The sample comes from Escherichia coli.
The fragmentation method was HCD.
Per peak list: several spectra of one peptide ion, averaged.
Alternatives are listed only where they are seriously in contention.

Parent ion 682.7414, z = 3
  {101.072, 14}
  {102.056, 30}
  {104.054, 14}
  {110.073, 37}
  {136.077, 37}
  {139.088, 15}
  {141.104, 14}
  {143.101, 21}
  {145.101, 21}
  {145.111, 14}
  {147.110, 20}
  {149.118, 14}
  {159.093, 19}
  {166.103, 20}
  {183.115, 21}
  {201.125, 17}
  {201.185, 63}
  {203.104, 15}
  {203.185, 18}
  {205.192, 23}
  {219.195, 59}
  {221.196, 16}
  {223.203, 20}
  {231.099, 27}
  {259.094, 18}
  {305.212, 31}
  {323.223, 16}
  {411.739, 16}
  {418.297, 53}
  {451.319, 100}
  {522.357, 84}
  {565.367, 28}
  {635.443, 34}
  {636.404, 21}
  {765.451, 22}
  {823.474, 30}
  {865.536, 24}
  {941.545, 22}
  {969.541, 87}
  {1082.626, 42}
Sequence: [iTRAQ8plex]-LFAEGFLVTEIAK[iTRAQ8plex], 0.99
Theoretical neutral mass: 2045.2022 Da | Species: Escherichia coli
Ions assigned:
  {101.072, 14} (?)
  {102.056, 30} (imm(E))
  {104.054, 14} (?)
  {110.073, 37} (?)
  {136.077, 37} (?)
  {139.088, 15} (?)
  {141.104, 14} (?)
  {143.101, 21} (?)
  {145.101, 21} (?)
  {145.111, 14} (?)
  {147.110, 20} (?)
  {149.118, 14} (?)
  {159.093, 19} (?)
  {166.103, 20} (?)
  {183.115, 21} (int VT-H2O)
  {201.125, 17} (int VT)
  {201.185, 63} (?)
  {203.104, 15} (int TE-CO)
  {203.185, 18} (?)
  {205.192, 23} (?)
  {219.195, 59} (?)
  {221.196, 16} (?)
  {223.203, 20} (?)
  {231.099, 27} (int TE)
  {259.094, 18} (?)
  {305.212, 31} (cleaved tag)
  {323.223, 16} (?)
  {411.739, 16} (?)
  {418.297, 53} (b1)
  {451.319, 100} (y1)
  {522.357, 84} (y2)
  {565.367, 28} (b2)
  {635.443, 34} (y3)
  {636.404, 21} (b3)
  {765.451, 22} (b4)
  {823.474, 30} (?)
  {865.536, 24} (y5)
  {941.545, 22} (a6)
  {969.541, 87} (b6)
  {1082.626, 42} (b7)